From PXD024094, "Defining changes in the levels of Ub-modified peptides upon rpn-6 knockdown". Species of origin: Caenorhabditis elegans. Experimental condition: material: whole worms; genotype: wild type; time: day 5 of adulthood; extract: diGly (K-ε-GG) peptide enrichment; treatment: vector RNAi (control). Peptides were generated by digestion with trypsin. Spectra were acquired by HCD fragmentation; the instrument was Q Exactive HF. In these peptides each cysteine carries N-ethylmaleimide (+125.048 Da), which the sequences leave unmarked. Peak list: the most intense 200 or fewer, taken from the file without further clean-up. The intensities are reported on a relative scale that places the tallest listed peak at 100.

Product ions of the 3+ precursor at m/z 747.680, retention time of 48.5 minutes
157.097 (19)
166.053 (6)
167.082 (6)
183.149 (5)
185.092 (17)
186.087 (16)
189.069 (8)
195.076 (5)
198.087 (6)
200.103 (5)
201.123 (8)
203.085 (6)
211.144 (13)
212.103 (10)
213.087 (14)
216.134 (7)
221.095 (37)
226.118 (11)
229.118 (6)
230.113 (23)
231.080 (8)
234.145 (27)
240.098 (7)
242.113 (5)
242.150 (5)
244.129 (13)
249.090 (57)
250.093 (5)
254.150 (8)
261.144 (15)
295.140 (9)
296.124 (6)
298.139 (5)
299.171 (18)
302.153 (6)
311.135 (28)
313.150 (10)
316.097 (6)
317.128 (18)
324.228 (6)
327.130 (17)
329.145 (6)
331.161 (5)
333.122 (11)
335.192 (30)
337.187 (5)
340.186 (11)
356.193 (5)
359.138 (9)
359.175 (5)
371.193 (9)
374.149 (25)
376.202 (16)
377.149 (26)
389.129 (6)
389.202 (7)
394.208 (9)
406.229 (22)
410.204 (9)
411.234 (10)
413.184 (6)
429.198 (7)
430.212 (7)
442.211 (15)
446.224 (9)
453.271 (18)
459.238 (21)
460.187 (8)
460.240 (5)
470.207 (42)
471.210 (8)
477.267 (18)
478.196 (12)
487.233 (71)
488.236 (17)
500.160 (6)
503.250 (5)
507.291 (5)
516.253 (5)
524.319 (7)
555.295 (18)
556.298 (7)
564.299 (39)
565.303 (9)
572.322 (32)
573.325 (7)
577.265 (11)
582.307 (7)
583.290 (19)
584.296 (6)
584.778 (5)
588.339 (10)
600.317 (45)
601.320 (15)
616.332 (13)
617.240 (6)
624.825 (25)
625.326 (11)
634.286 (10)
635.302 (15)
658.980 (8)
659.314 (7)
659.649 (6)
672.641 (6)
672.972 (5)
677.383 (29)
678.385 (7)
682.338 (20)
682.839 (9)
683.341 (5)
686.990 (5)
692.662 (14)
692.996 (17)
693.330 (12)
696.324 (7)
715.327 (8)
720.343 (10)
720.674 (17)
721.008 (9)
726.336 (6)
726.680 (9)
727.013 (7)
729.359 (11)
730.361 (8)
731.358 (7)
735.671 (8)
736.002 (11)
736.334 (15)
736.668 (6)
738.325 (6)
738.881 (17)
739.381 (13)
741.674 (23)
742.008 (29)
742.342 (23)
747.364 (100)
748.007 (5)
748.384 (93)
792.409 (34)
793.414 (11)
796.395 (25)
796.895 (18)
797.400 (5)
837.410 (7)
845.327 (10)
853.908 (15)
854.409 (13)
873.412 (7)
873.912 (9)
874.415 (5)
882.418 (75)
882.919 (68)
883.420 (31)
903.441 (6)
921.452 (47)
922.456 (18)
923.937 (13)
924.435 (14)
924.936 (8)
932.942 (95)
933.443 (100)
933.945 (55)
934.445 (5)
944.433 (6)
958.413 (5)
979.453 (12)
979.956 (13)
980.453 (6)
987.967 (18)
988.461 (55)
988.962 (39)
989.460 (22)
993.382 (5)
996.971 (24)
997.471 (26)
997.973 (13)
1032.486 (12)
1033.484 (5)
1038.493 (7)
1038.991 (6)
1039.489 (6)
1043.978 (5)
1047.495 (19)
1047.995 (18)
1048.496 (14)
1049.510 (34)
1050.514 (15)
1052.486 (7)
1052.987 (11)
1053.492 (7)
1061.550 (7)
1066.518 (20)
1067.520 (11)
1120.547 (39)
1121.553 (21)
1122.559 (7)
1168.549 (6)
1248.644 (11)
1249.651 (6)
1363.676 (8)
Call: M[+15.9949]TQTGDDLDKAQEDLSAATSK
ID confidence: secure
Mods: oxidation on M1; Theoretical neutral mass: 2240.0114 Da; Explained intensity: 56%; Protein match: Tropomyosin isoforms a/b/d/f (lev-11, Q22866); Location: 50-70; Species: Caenorhabditis elegans; Residues the ladder does not order: S20-K21
Assigned peaks:
| m/z | ion |
|---|---|
| 234.145 | y2 |
| 335.192 | y3 |
| 406.229 | y4 |
| 477.267 | y5 |
| 564.299 | y6 |
| 677.383 | y7 |
| 792.409 | y8 |
| 921.452 | y9 |
| 1049.510 | y10 |
| 1120.547 | y11 |
| 1248.644 | y12 |
| 624.825 | y12^2+ |
| 1363.676 | y13 |
| 682.338 | y13^2+ |
| 738.881 | y14^2+ |
| 796.395 | y15^2+ |
| 853.908 | y16^2+ |
| 882.418 | y17^2+ |
| 932.942 | y18^2+ |
| 996.971 | y19^2+ |
| 1047.495 | y20^2+ |
| 249.090 | b2 |
| 377.149 | b3 |
| 478.196 | b4 |
| 993.382 | b9 |
| 216.134 | y2-H2O |
| 389.202 | y4-NH3 |
| 903.441 | y9-H2O |
| 1032.486 | y10-NH3 |
| 516.253 | y10-H2O^2+ |
| 873.412 | y17-H2O^2+ |
| 923.937 | y18-H2O^2+ |
| 987.967 | y19-H2O^2+ |
| 988.461 | y19-NH3^2+ |
| 1038.493 | y20-H2O^2+ |
| 185.092 | b2-CH4SO |
| 231.080 | b2-H2O |
| 313.150 | b3-CH4SO |
| 359.138 | b3-H2O |
| 460.187 | b4-H2O |
| 221.095 | a2 |
| 741.674 | precursor-H2O^3+ |
| 200.103 | int. AQ |
| 201.123 | int. LS |
| 212.103 | int. TQ-H2O |
| 229.118 | int. DL |
| 230.113 | int. TQ |
| 244.129 | int. DK |
| 311.135 | int. AQE-H2O |
| 329.145 | int. AQE |
| 331.161 | int. TQT |
| 389.129 | int. TGDD |
| 250.093 | b2 isotope |
| 565.303 | y6 isotope |
| 625.326 | y12^2+ isotope |
| 678.385 | y7 isotope |
| 682.839 | y13^2+ isotope |
| 683.341 | y13^2+ 2nd isotope |
| 739.381 | y14^2+ isotope |
| 742.008 | precursor-H2O^3+ isotope |
| 742.342 | precursor-H2O^3+ 2nd isotope |
| 793.414 | y8 isotope |
| 796.895 | y15^2+ isotope |
| 797.400 | y15^2+ 2nd isotope |
| 854.409 | y16^2+ isotope |
| 873.912 | y17-H2O^2+ isotope |
| 874.415 | y17-H2O^2+ 2nd isotope |
| 882.919 | y17^2+ isotope |
| 883.420 | y17^2+ 2nd isotope |
| 922.456 | y9 isotope |
| 924.435 | y18-H2O^2+ isotope |
| 924.936 | y18-H2O^2+ 2nd isotope |
| 933.443 | y18^2+ isotope |
| 933.945 | y18^2+ 2nd isotope |
| 934.445 | y18^2+ 3rd isotope |
| 988.962 | y19-NH3^2+ isotope |
| 989.460 | y19-NH3^2+ 2nd isotope |
| 997.471 | y19^2+ isotope |
| 997.973 | y19^2+ 2nd isotope |
| 1033.484 | y10-NH3 isotope |
| 1038.991 | y20-H2O^2+ isotope |
| 1039.489 | y20-H2O^2+ 2nd isotope |
| 1047.995 | y20^2+ isotope |
| 1048.496 | y20^2+ 2nd isotope |
| 1050.514 | y10 isotope |
| 1121.553 | y11 isotope |
| 1122.559 | y11 2nd isotope |
| 1249.651 | y12 isotope |